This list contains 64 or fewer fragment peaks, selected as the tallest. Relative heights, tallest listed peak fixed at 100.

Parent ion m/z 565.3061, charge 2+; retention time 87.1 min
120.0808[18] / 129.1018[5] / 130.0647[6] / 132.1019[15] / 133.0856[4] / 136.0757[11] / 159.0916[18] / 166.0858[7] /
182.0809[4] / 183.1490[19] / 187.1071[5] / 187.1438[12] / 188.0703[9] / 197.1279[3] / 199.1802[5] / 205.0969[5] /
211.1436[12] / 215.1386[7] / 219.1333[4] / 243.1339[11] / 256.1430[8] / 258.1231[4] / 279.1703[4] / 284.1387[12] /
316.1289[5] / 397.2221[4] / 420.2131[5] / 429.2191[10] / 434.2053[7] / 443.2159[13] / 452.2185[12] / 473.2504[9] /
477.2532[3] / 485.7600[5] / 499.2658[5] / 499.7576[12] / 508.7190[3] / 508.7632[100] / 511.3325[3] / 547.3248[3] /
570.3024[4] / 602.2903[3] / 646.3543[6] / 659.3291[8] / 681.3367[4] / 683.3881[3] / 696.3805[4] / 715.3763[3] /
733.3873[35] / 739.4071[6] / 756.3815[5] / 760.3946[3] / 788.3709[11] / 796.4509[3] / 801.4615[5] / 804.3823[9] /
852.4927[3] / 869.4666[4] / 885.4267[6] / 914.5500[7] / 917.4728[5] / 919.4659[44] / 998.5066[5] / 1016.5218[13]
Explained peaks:
- 132.1019: y1
- 646.3543: y5
- 733.3873: y6
- 919.4659: y7
- 1016.5218: y8
- 508.7632: y8^2
- 211.1436: b2
- 397.2221: b3
- 683.3881: b6
- 869.4666: b7
- 998.5066: b8
- 499.7576: b8^2
- 243.1339: y2-18
- 715.3763: y6-18
- 183.1490: a2
- 256.1430: internal PW-28
- 258.1231: internal AW
- 284.1387: internal PW
- 316.1289: internal WE
- 473.2504: internal WSKA
- 499.2658: internal PWSK
- 570.3024: internal PWSKA
- 756.3815: internal PWSKAW
- 159.0916: imm. W
Sequence: LPWSKAWEL, 99%
Chemical formula: C56H80N12O13
Calculated monoisotopic mass: 1128.5968 Da
Matched intensity: 59%
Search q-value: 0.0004
Neutral mass: 1128.598 Da
Order not shown by the fragments: K5-A6

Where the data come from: In terms of species, the sample is from Homo sapiens. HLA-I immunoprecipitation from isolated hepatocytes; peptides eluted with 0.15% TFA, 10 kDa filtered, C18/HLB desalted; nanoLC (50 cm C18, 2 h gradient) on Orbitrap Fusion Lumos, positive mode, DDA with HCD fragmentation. The peptides went into the measurement without being digested by a protease. For these measurements the instrument was Orbitrap Fusion Lumos and fragmentation was done by HCD.